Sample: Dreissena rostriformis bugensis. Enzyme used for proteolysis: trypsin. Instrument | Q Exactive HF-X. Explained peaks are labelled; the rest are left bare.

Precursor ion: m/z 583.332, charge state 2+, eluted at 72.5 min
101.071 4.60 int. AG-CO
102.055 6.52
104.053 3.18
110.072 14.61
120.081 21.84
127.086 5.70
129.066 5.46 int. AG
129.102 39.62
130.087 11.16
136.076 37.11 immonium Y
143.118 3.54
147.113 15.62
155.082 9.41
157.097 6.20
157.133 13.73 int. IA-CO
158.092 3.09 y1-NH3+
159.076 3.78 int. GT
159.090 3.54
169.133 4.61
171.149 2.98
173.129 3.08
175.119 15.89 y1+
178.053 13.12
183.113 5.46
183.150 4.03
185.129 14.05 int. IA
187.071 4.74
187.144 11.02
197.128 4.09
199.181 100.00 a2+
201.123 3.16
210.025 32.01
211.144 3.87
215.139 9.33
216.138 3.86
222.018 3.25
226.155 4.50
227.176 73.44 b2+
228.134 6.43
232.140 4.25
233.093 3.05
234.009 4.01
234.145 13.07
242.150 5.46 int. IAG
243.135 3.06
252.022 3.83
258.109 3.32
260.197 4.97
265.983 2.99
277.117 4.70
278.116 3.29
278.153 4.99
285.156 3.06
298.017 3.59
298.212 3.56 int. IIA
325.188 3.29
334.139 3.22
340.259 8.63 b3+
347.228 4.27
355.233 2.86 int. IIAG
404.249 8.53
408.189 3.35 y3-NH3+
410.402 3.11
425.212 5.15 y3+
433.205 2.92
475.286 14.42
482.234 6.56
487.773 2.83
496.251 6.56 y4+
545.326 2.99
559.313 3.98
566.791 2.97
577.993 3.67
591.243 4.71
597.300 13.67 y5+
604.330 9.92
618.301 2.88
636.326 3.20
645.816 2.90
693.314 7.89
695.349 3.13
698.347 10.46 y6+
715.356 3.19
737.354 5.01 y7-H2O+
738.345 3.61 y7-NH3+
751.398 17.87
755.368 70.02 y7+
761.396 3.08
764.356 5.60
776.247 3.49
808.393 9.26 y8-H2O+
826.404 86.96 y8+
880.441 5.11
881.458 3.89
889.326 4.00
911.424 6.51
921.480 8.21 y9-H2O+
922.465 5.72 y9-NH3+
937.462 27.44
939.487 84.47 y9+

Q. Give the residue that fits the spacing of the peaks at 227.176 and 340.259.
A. Here the gap is 113.083, a match for leucine or isoleucine (L/I) with its residue mass of 113.084.

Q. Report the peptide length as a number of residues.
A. It contains 11 residues.

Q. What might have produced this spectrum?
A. LIIAGTTAYSR, probability 99%

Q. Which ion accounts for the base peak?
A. The ion a2+ accounts for m/z 199.181: the first 2 residues (LI), charge 1+, minus CO.

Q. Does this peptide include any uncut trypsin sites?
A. The peptide contains none.

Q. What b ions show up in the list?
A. b2 and b3.

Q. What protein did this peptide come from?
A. Serine hydroxymethyltransferase (DPMN_127942, A0A9D4JZN4, Dreissena polymorpha), residues 199 to 209.